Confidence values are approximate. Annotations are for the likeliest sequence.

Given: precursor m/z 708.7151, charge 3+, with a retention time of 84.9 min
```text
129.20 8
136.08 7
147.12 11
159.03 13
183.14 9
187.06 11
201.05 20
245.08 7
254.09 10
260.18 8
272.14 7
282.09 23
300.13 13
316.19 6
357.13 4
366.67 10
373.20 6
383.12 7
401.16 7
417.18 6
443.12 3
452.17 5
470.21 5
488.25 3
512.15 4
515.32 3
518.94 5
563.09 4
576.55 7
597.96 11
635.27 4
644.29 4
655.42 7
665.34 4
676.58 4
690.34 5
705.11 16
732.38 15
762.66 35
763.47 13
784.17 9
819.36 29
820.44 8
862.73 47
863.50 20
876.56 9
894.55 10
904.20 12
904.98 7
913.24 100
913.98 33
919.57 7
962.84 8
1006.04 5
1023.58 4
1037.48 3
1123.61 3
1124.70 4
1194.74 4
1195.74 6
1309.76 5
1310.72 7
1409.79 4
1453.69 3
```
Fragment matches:
m/z 147.12: y1
m/z 183.14: b2-H2O
m/z 187.06: y3^2+
m/z 201.05: b2
m/z 260.18: y2
m/z 272.14: a3
m/z 282.09: b3-H2O
m/z 300.13: b3
m/z 383.12: b4-H2O
m/z 401.16: b4
m/z 597.96: y10^2+
m/z 644.29: y5
m/z 655.42: y11^2+
m/z 705.11: y12^2+
m/z 762.66: y13^2+
m/z 819.36: b15^2+ or y14^2+
m/z 862.73: y15^2+
m/z 876.56: b16^2+ or y7-H2O
m/z 894.55: y7
m/z 904.20: y16-H2O^2+
m/z 913.24: y16^2+
m/z 1006.04: y18^2+
m/z 1123.61: y9
m/z 1194.74: y10
m/z 1309.76: y11
Peptide: [Acetyl]-ASVTSIDVDATQHLRDILK
Posterior probability: 0.99
Modified residues: acetylation on the N-terminus
Matched intensity: 59%
Bond coverage: 14 of 18
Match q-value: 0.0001
Neutral mass: 2123.123 Da

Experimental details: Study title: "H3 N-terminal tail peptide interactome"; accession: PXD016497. Biological source: Xenopus laevis. Sample conditions: material: egg extract; extract: biotinylated H3.3 N-terminal tail peptide pull-down, streptavidin beads. The digestion used trypsin. MS2 spectra: HCD, acquired on Orbitrap Fusion. Low-resolution MS/MS; allow 0.5 m/z on fragment masses.